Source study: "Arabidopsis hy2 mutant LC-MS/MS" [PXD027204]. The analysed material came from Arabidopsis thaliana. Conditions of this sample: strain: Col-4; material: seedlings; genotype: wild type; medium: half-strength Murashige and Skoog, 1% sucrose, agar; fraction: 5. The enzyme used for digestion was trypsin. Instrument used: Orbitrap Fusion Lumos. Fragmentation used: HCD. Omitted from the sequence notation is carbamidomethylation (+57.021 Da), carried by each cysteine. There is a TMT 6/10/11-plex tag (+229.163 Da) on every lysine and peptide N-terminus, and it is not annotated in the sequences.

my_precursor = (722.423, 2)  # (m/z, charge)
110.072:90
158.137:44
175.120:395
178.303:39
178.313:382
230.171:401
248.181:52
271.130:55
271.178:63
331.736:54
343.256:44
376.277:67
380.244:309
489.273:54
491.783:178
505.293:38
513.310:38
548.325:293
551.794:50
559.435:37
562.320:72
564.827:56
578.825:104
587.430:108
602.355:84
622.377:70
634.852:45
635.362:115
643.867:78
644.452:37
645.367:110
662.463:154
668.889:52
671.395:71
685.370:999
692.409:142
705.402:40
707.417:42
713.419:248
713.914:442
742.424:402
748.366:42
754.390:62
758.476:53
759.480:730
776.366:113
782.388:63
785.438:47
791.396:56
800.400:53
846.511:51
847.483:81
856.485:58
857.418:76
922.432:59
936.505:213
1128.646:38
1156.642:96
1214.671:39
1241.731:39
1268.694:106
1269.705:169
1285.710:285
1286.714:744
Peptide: KGN[Deamidated]SYFLR
Est. probability: 0.99
Other contenders: -
Modifications: deamidation on N3
Calculated monoisotopic mass: 1442.8287 Da
Explained intensity: 43%
Cleavages seen: 7 of 7
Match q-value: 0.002
Neutral mass: 1442.831 Da
Order not shown by the fragments: none
Fragment matches: 175.120: y_1 | 230.171: cleaved tag | 271.178: y_2-NH3 | 505.293: b_5++ | 559.435: a_1 | 578.825: b_6++ | 587.430: b_1 | 635.362: b_7++ | 644.452: b_2 | 685.370: y_5 | 713.419: precursor-H2O++ | 713.914: precursor-NH3++ | 759.480: b_3 | 782.388: y_6-H2O | 800.400: y_6 | 846.511: b_4 | 857.418: y_7 | 1128.646: a_6 | 1156.642: b_6